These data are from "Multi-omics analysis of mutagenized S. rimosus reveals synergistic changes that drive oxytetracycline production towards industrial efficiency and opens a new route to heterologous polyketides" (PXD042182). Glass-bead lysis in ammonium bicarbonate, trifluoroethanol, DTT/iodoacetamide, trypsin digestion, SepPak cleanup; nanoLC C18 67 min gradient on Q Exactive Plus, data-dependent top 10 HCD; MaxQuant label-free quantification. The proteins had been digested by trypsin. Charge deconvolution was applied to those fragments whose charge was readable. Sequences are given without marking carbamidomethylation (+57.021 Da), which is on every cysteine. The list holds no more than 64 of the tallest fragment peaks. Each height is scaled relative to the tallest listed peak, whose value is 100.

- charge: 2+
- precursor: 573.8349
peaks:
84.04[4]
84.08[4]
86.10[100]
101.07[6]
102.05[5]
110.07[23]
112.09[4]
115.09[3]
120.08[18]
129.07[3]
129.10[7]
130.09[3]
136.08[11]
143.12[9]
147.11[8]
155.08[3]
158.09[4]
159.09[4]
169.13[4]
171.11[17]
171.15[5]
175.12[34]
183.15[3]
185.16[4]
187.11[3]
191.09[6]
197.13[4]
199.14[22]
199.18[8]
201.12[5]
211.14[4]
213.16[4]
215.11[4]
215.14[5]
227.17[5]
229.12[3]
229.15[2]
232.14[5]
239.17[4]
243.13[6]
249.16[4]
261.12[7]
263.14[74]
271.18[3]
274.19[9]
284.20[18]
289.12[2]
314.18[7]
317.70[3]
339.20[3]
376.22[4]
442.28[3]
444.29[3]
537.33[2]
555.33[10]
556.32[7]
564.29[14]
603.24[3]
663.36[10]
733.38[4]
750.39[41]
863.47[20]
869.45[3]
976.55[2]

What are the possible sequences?
GLLLSVFQNR
Estimated confidence: 0.99
Other candidates: n/a

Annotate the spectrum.
84.04 → immonium Q-NH3
86.10 → immonium L/I
101.07 → immonium Q
112.09 → immonium R-NH3
120.08 → immonium F
143.12 → a2
158.09 → y1-NH3
171.11 → b2
175.12 → y1
187.11 → SV internal
199.18 → LL-CO internal
201.12 → LS internal
227.17 → LL internal
284.20 → b3
564.29 → y4
663.36 → y5
750.39 → y6
863.47 → y7

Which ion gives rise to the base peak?
At m/z 86.10 the ion is immonium L/I, which denotes the immonium ion of leucine or isoleucine.

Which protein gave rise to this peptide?
Oxidoreductase YdgJ (ydgJ, A0ABY3Z647), residues 123 to 132.

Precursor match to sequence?
Calc. m/z 573.8351, error -0.4 ppm.

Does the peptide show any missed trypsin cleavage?
No missed cleavages.